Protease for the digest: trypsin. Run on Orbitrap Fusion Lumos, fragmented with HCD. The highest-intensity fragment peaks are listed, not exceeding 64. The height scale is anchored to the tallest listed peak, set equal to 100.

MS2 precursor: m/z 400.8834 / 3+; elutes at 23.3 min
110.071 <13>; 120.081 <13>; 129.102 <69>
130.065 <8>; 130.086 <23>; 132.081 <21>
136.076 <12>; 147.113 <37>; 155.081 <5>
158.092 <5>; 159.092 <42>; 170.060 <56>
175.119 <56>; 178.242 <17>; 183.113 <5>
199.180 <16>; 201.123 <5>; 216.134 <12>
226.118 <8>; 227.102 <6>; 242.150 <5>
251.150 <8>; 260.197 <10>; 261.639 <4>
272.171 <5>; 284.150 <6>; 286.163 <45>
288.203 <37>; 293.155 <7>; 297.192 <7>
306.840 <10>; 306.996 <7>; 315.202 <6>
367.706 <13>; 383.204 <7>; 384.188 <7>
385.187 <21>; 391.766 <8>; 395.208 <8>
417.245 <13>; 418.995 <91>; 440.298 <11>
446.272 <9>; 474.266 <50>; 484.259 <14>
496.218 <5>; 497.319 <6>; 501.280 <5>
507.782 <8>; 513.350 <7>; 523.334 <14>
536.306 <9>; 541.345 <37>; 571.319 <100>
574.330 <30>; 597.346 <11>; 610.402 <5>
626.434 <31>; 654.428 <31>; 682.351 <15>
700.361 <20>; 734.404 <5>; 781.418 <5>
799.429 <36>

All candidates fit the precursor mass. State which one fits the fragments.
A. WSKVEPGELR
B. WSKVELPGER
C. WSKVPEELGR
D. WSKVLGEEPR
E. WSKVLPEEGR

A, WSKVEPGELR. The b and y ions that match come to 10 for A, 7 for B, 6 for C, 6 for D and 5 for E.

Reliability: 99%
Fragment matches: 158.09: y1-NH3, 159.09: Imm-W, 175.12: y1, 286.16: y5^2, 288.20: y2, 297.19: int. SKV-H2O, 315.20: int. SKV, 384.19: b7-NH3^2, 385.19: b3-NH3, 395.21: precursor-NH3^3, 417.25: y3, 474.27: y4, 484.26: b4-NH3, 501.28: b4, 507.78: y9^2, 571.32: y5, 682.35: y6-H2O, 700.36: y6, 781.42: y7-H2O, 799.43: y7